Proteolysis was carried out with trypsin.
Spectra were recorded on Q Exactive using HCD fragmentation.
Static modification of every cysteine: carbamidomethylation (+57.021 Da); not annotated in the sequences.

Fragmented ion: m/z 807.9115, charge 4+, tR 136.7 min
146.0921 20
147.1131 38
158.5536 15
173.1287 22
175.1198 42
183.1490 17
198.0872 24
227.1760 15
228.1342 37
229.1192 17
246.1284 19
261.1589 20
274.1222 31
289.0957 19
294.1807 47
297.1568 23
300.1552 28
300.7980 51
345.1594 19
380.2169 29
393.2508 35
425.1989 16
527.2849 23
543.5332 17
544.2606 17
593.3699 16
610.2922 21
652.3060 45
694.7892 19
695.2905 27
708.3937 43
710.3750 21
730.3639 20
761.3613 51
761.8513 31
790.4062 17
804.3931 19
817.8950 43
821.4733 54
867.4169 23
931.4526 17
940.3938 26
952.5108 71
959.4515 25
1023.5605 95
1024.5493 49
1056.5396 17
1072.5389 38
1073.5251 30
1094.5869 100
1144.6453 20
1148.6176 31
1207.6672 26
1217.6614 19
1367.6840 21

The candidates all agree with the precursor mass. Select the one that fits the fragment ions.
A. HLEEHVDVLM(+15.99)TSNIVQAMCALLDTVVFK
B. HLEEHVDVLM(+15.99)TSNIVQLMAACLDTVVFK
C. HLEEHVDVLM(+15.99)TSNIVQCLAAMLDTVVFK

HLEEHVDVLM(+15.99)TSNIVQCLAAMLDTVVFK, option C. Looking at matched b and y ions, we get 14 for A, 14 for B and 18 for C.

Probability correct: 99%
Matched peaks: 147.11 = y_1 +K | 294.18 = y_2 +F | 393.25 = y_3 +V | 593.37 = y_5 +TV | 708.39 = y_6 +D | 821.47 = y_7 +L | 952.51 = y_8 +M | 1023.56 = y_9 +A | 1094.59 = y_10 +A | 1207.67 = y_11 +L | 1367.68 = y_12 +C | 959.45 = b_8 | 1072.54 = b_9 +L | 610.29 = b_10²⁺ +M(+15.99) | 761.36 = b_13²⁺ +TSN | 817.90 = b_14²⁺ +I | 867.42 = b_15²⁺ +V | 931.45 = b_16²⁺ +Q | 228.13 = int(NI) | 229.12 = int(LD) | 246.13 = int(CL-CO) | 274.12 = int(CL) | 289.10 = int(QC) | 345.16 = int(CLA)